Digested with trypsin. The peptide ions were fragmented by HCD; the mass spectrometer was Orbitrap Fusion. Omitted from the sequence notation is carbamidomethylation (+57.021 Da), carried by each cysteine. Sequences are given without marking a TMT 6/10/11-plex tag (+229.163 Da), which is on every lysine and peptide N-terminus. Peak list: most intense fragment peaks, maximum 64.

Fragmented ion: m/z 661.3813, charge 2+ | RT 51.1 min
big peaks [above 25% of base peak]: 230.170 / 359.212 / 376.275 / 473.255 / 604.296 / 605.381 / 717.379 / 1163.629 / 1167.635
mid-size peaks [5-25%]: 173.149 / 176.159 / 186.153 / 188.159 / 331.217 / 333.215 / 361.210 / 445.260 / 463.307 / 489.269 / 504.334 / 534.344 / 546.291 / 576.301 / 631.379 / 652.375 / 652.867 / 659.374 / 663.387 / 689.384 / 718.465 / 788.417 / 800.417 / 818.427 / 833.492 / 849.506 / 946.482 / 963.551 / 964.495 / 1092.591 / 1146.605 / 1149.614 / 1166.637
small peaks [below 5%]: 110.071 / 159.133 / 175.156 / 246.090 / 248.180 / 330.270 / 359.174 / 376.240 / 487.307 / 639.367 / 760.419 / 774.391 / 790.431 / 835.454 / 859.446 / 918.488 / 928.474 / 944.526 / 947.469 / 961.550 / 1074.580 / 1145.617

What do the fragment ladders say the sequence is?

The 2+ precursor at m/z 661.3813 corresponds to a neutral mass of 1320.748 Da.

From the C-terminus, the y series, with water plus one proton (19.018) as its origin:
y1 376.275: +357.257 = K(+229.16)
y2 463.307: +87.032 = S
y3 534.344: +71.037 = A
y4 663.387: +129.043 = E
y6 833.492: +170.105 = perhaps A + V, or G + L/I (order unknown)
y7 961.550: +128.058 = Q
Intact peptide (MH+) less the final y ion: 360.21 = M with the terminal +229.16

b series read N-terminus first; origin at a proton (1.007):
b1 361.210: +360.203 = M with the terminal +229.16
b2 489.269: +128.059 = Q
b3 546.291: +57.022 = G
b4 659.374: +113.083 = L/I
b5 788.417: +129.043 = E
b6 859.446: +71.029 = A
b7 946.482: +87.036 = S
Going from the last b ion to the whole peptide (MH+ minus water): 357.26 = K(+229.16)

The peptide that matches is MQGLEASK, with a calculated mass of 1320.748 Da. The masses do not tell L from I, so that choice is not read from the ladders.

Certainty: 0.95
What each peak is:
- 376.28: y(1) +K
- 463.31: y(2) +S
- 534.34: y(3) +A
- 663.39: y(4) +E
- 833.49: y(6) +GL
- 961.55: y(7) +Q
- 361.21: b(1) +M
- 489.27: b(2) +Q
- 546.29: b(3) +G
- 659.37: b(4) +L
- 788.42: b(5) +E
- 859.45: b(6) +A
- 946.48: b(7) +S
- 944.53: y(7)-NH3
- 928.47: b(7)-H2O
- 333.22: a(1)
- 631.38: a(4)
- 760.42: a(5)
- 918.49: a(7)
- 652.38: precursor-H2O^2
- 652.87: precursor-NH3^2
- 230.17: tag ion
Probably mixed in: ENMLTQK (2+), giving b(2) 473.26, y(2) 504.33, b(3) 604.30, y(3) 605.38, b(4) 717.38, y(4) 718.47, b(5) 818.43, y(5) 849.51, y(6) 963.55